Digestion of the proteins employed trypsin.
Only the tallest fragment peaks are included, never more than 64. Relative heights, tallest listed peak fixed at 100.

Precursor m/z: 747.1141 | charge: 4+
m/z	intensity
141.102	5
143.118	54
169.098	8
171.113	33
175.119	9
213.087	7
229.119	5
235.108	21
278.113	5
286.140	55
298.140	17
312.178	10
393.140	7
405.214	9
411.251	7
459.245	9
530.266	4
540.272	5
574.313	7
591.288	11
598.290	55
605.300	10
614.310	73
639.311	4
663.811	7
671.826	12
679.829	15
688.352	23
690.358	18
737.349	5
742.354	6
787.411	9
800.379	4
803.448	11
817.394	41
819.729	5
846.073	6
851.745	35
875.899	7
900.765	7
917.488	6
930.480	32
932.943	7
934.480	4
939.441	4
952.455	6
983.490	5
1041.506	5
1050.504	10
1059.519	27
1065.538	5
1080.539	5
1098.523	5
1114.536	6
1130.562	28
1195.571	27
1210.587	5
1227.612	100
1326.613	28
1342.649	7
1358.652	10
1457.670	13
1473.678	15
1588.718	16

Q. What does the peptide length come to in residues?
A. It contains 25 residues.

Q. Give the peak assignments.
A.
internal PA-CO: 141.102
a2: 143.118
internal PA: 169.098
b2: 171.113
y1: 175.119
internal PD: 213.087
internal LD: 229.119
internal NY: 278.113
b3: 286.140
internal PAE: 298.140
y2: 312.178
internal NYD: 393.140
y3: 411.251
b5: 530.266
y4: 574.313
internal PDIQH: 591.288
y10-H2O²⁺: 605.300
y10²⁺: 614.310
y11²⁺: 679.829
y5: 688.352
internal PDIQHV: 690.358
y12²⁺: 737.349
y6: 817.394
y21³⁺: 851.745
y14²⁺: 875.899
y22³⁺: 900.765
y7: 930.480
y8-H2O: 1041.506
y17²⁺: 1050.504
y8: 1059.519
y18²⁺: 1114.536
y9: 1130.562
y10-NH3: 1210.587
y10: 1227.612
y11: 1358.652
y12: 1473.678

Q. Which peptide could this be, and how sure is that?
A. GLDFPDIQHVINYDMPAEIENYVHR (very strong, 99%)